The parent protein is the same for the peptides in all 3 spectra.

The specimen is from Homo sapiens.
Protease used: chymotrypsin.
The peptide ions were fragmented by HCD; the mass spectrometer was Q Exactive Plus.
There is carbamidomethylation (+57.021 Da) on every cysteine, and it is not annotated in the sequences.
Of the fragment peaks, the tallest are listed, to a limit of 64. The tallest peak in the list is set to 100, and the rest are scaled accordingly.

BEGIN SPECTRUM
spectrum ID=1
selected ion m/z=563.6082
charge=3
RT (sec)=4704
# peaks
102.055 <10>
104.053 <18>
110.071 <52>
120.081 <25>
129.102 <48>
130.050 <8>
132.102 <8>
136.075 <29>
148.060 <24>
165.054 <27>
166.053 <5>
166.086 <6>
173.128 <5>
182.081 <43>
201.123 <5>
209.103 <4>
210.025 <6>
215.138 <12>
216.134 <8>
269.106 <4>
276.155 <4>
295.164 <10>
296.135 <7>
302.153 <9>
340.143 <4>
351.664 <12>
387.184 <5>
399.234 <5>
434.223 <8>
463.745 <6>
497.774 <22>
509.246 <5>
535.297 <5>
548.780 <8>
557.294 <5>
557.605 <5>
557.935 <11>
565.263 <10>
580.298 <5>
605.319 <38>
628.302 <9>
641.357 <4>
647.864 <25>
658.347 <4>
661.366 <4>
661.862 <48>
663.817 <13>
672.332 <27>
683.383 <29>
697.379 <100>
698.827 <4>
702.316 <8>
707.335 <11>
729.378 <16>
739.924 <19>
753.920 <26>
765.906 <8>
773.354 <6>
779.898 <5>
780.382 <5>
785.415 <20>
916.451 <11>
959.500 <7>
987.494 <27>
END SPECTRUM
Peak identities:
102.055: imm(E)
104.053: imm(M)
110.071: imm(H)
130.050: y1-H2O
148.060: y1
209.103: y4-NH3++
276.155: y2
340.143: MAH internal
351.664: y6++
387.184: y7++
434.223: y4
509.246: y9++
557.294: b5
557.605: prec-H2O+++
557.935: prec-NH3+++
565.263: y5
628.302: b11++
663.817: b12++
672.332: b6
698.827: b13-NH3++
702.316: y6
707.335: b13++
773.354: y7
785.415: b7
916.451: b8
959.500: a9
987.494: b9
Top hit: SN(+0.98)RVVDLMAHMASKE (prob. 95%)

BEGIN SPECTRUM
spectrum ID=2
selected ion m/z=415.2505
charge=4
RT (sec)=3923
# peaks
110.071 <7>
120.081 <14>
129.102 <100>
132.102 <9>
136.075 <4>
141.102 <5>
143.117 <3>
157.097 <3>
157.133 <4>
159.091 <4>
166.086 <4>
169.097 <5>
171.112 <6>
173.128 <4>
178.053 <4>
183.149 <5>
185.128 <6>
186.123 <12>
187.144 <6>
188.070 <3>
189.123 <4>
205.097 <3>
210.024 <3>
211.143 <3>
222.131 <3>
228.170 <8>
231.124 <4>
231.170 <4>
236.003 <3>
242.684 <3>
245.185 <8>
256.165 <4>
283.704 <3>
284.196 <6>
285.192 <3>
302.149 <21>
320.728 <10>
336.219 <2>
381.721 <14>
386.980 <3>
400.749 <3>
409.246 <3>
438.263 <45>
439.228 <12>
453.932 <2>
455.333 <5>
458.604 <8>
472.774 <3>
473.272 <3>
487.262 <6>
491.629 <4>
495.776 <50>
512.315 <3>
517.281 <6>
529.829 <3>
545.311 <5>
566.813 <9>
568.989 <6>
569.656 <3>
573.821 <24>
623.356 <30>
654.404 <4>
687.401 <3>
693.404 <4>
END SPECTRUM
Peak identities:
120.081: imm(F)
132.102: y1
169.097: b2-NH3
186.123: b2
256.165: VGV internal
285.192: b3
336.219: y6++
438.263: y8++
455.333: KVKV internal
458.604: y13+++
487.262: y9-NH3++
491.629: y14+++
495.776: y9++
545.311: y10++
573.821: y11++
623.356: y12++
654.404: y6-NH3
687.401: y13++
Top hit: GKVKVGVN(+0.98)GFGRIGRL (prob. 99%)

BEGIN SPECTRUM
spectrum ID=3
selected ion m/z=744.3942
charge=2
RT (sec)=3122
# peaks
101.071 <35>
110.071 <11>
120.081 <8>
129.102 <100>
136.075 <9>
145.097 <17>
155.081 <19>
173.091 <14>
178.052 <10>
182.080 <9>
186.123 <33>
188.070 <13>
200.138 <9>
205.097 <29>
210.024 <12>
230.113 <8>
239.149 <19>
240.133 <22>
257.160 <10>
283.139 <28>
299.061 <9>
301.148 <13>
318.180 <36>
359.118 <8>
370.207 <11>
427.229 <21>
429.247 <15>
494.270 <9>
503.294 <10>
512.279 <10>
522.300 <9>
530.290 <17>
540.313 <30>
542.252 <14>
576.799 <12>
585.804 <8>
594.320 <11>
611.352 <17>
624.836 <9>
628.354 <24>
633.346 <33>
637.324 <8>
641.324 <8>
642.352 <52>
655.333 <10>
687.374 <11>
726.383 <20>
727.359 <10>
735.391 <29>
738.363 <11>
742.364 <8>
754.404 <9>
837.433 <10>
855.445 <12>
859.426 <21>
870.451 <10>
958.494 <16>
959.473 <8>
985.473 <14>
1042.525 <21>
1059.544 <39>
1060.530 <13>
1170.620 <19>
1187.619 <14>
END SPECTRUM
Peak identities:
101.071: imm(Q)
145.097: a2
155.081: b2-H2O
173.091: b2
186.123: GK internal
205.097: y1
230.113: TQ internal
257.160: QK internal
283.139: b3-H2O
301.148: b3
318.180: y2
370.207: PSGK internal
429.247: b4
503.294: y4
512.279: b5-H2O
530.290: b5
576.799: b12-H2O++
585.804: b12++
594.320: y11++
611.352: b6-H2O
633.346: b13-H2O++
642.352: b13++
687.374: y6
726.383: b7-H2O
727.359: b7-NH3
735.391: prec-H2O++
859.426: y8
958.494: y9
985.473: b10
1042.525: b11
1059.544: y10
1170.620: b12
1187.619: y11
Top hit: ATQKTVDGPSGKLW (prob. 99%)

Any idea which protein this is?
Glyceraldehyde-3-phosphate dehydrogenase (GAPDH, P04406).

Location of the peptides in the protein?
GKVKVGVNGFGRIGRL (2-17), ATQKTVDGPSGKLW (183-196), SNRVVDLMAHMASKE (321-335).

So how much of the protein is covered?
They cover 13% of the protein, 45 of its 335 residues.